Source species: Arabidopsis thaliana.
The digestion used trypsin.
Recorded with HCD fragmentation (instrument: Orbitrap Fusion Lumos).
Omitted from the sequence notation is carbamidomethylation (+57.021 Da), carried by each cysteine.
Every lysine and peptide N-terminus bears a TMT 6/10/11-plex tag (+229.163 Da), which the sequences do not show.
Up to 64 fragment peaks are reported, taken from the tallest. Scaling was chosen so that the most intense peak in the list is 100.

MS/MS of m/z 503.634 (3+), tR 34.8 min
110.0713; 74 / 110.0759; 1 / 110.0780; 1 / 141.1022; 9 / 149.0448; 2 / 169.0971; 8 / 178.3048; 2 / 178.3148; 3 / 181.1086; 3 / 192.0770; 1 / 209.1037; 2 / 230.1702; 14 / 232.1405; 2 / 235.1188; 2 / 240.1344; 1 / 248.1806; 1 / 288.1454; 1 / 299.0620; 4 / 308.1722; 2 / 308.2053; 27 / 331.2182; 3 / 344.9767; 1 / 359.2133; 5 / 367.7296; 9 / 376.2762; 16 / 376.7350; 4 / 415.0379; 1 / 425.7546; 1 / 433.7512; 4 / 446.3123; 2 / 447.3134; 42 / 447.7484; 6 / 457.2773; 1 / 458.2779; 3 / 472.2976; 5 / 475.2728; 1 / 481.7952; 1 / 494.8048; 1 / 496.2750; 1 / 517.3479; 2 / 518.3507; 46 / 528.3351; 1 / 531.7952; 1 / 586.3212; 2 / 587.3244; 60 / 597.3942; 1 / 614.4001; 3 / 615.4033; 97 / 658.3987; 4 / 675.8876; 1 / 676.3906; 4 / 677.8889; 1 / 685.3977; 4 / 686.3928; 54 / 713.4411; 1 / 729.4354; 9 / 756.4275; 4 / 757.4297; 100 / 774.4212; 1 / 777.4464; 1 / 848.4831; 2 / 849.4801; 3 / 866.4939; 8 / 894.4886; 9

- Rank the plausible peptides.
  ELDVAHPAAK 0.99

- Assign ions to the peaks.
  376.2762 (y1+ +K) | 447.3134 (y2+ +A) | 518.3507 (y3+ +A) | 615.4033 (y4+ +P) | 308.2053 (y4++) | 376.7350 (y5++ +H) | 359.2133 (b1+ +E) | 472.2976 (b2+ +L) | 587.3244 (b3+ +D) | 686.3928 (b4+ +V) | 757.4297 (b5+ +A) | 894.4886 (b6+ +H) | 447.7484 (b6++) | 496.2750 (b7++ +P) | 531.7952 (b8++ +A) | 597.3942 (y4-H2O+) | 331.2182 (a1+) | 658.3987 (a4+) | 729.4354 (a5+) | 866.4939 (a6+) | 141.1022 (int PA-CO) | 169.0971 (int PA) | 181.1086 (int AH-CO) | 209.1037 (int AH) | 235.1188 (int HP) | 240.1344 (int PAA) | 308.1722 (int VAH) | 110.0713 (immonium H) | 230.1702 (whole tag)